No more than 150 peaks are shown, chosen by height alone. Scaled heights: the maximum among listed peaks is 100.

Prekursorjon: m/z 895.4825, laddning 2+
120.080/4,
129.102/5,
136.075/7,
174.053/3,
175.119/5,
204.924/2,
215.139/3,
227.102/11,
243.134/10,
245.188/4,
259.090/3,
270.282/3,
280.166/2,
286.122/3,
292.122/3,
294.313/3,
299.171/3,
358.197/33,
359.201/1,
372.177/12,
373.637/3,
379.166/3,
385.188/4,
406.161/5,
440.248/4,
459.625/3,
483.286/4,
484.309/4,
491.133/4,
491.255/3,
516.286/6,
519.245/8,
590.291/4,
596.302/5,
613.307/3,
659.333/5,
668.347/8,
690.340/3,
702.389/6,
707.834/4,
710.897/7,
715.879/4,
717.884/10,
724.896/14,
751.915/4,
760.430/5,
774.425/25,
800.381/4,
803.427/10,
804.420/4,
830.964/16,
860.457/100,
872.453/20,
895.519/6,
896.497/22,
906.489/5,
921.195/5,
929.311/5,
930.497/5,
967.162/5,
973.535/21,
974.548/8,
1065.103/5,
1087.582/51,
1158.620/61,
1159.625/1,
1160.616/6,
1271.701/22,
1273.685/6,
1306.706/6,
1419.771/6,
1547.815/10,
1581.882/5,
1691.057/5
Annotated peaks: y8+ 860.457, y11+ 1158.620, y10+ 1087.582, y12+ 1271.701, y9+ 973.535, b3+ 372.177, y7+ 803.427, y14+ 1547.815, b2+ 243.134, b4+ 519.245, y6+ 702.389, y4+ 516.286, internal EEF 406.161, b8+ 930.497, y1+ 175.119, Imm-F 120.080, b7-NH3+ 800.381, a2+ 215.139, internal LAN 299.171, y11+ isotope 1159.625
Call: LEEFLANIGTSVQNVR, probability 90%
PTMs: none | Elemental formula: C78H128N22O26 | Monoisotopic mass: 1788.9370 Da | Explained intensity: 50% | Bond coverage: 11 of 15 | Protein match: DCC-interacting protein 13-alpha (APPL1, Q9UKG1) | Protein positions: 222-237 | Species: Homo sapiens | Measured neutral mass: 1788.950 Da | Stretches of unproven order: L1-E2, S11-V12, Q13-V15

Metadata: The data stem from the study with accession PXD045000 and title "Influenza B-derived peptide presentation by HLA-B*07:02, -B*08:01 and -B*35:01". The sample derives from Homo sapiens. The sample: strain: C1R.B*07:02; material: B-lymphoblastoid cells; genotype: transfected with HLA-B*07:02; treatment: uninfected; extract: HLA class I peptides immunopurified with W6/32 antibody; fraction: pool 6. The peptides were not produced by a protease digestion step. Note that the instrument was Q Exactive.